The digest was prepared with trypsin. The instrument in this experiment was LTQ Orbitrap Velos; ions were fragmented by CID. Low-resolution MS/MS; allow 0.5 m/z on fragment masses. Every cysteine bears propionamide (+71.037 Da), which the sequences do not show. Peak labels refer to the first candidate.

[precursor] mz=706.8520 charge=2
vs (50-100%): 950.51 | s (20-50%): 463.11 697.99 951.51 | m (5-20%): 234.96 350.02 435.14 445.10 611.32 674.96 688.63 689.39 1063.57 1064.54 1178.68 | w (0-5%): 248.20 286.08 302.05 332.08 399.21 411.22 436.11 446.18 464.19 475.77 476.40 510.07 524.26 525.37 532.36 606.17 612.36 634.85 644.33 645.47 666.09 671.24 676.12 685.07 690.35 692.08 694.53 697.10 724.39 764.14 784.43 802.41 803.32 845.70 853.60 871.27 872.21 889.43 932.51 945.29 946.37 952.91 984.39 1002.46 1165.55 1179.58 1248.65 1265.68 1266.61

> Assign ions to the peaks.
| m/z | ion |
|---|---|
| 411.22 | y3 |
| 524.26 | y4 |
| 611.32 | y5 |
| 724.39 | y6 |
| 950.51 | y8 |
| 475.77 | y8 2+ |
| 1063.57 | y9 |
| 1178.68 | y10 |
| 234.96 | b2 |
| 350.02 | b3 |
| 463.11 | b4 |
| 689.39 | b6 |
| 802.41 | b7 |
| 1002.46 | b9 |
| 1165.55 | b10 |
| 1266.61 | b11 |
| 332.08 | b3-H2O |
| 445.10 | b4-H2O |
| 671.24 | b6-H2O |
| 784.43 | b7-H2O |
| 871.27 | b8-H2O |
| 435.14 | a4 |
| 697.99 | precursor-H2O 2+ |
| 446.18 | b4-H2O isotope |
| 464.19 | b4 isotope |
| 525.37 | y4 isotope |
| 612.36 | y5 isotope |
| 690.35 | b6 isotope |
| 803.32 | b7 isotope |
| 872.21 | b8-H2O isotope |
| 951.51 | y8 isotope |
| 1064.54 | y9 isotope |
| 1179.58 | y10 isotope |

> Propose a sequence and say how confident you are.
M(+15.99)SDLPELSLYTK
Est. probability: 0.99